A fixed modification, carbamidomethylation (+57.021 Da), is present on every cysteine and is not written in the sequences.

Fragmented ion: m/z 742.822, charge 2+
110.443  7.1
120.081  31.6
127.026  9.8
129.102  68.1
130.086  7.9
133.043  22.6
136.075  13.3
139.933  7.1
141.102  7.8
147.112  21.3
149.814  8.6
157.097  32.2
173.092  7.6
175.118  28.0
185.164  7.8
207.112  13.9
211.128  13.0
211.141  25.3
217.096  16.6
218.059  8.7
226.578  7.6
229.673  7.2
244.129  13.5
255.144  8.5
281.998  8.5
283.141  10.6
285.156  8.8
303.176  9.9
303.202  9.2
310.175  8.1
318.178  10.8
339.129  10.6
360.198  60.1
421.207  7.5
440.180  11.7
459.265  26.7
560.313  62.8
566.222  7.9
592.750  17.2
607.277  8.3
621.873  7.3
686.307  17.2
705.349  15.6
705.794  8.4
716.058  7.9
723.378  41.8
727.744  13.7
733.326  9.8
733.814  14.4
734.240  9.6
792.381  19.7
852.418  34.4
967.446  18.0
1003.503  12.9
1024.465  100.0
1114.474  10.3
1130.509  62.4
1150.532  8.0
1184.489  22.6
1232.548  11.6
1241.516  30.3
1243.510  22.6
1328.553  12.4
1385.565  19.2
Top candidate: VGSGCGDEYTVGQR
How sure: near certain, 99%
Modifications: only the fixed ones
Elemental formula: C59H93N19O24S
Intensity explained: 57%
Bond coverage: 13 of 13
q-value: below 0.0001
Protein match: Uncharacterized protein LOC116308013 (LOC116308013, A0A6P8J3J6)
Observed mass: 1483.629 Da
Stretches of unproven order: none
Matched peaks:
129.102	a2
133.043	imm(C(cam))
136.075	imm(Y)
157.097	b2
175.118	y1
218.059	internal GC
244.129	b3
283.141	b4-18
285.156	internal VGQ
303.176	y2
360.198	y3
421.207	internal YTVG
459.265	y4
560.313	y5
592.750	y10(2+)
723.378	y6
733.814	precursor-18(2+)
852.418	y7
967.446	y8
1024.465	y9
1184.489	y10
1241.516	y11
1328.553	y12
1385.565	y13

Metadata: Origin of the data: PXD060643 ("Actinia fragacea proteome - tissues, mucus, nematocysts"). Material from Actinia fragacea was analysed. Conditions of this sample: material: nematocysts; extract: SDT buffer protein extract, trypsin digest. The proteins were cleaved with trypsin. Data acquired on Q Exactive HF.